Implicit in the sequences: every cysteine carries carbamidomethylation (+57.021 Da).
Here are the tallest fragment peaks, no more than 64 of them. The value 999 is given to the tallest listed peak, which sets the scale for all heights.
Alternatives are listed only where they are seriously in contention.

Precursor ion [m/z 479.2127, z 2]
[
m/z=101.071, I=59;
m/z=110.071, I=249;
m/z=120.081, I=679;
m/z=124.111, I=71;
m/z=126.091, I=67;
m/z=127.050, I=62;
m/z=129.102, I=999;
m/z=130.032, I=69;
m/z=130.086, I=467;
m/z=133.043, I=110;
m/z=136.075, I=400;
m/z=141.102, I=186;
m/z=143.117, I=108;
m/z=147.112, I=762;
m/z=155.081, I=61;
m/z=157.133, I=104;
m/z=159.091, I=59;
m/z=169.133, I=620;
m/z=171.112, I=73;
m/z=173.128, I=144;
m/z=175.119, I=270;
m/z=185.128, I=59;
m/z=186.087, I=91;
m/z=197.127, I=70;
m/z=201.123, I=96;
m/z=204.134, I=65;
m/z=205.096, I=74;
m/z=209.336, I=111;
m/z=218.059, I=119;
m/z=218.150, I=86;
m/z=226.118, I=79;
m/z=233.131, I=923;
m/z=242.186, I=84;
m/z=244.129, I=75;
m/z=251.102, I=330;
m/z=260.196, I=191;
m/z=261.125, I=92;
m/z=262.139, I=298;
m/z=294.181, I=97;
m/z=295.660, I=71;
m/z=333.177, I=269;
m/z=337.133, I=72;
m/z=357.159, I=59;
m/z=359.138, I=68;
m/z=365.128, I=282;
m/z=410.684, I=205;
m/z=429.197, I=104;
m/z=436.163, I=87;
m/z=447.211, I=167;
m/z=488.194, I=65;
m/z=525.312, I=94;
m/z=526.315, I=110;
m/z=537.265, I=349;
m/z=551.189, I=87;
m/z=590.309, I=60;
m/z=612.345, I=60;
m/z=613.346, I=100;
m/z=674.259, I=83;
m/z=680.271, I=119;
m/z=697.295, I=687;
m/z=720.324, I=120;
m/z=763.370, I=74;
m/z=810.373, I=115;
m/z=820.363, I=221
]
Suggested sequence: M[Oxidation]ICGFADK (prob. 0.99)
Chemical formula: C40H64N10O13S2 | Monoisotopic mass: 956.4096 Da | Precursor mass error: +1.3 ppm | Backbone bonds with an ion: 6 of 7 | Order not shown by the fragments: G4-F5
Ions assigned:
- imm F, 120.081
- y1-H2O, 129.102
- y1-NH3, 130.086
- imm C(cam), 133.043
- y1, 147.112
- b2-CH4SO, 197.127
- a2, 233.131
- y2-H2O, 244.129
- b2, 261.125
- y2, 262.139
- y3, 333.177
- b3-CH4SO, 357.159
- internal CGF, 365.128
- internal CGFA, 436.163
- precursor-CH4SO 2+, 447.211
- y5, 537.265
- y6-NH3, 680.271
- y6, 697.295
- y7, 810.373

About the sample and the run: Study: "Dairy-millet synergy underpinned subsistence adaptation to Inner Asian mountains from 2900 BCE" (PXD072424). The sample: organism: Homo sapiens; material: dental calculus; extract: EDTA demineralization, FASP tryptic digest. Digestion protease: trypsin. The spectra were recorded on Q Exactive HF.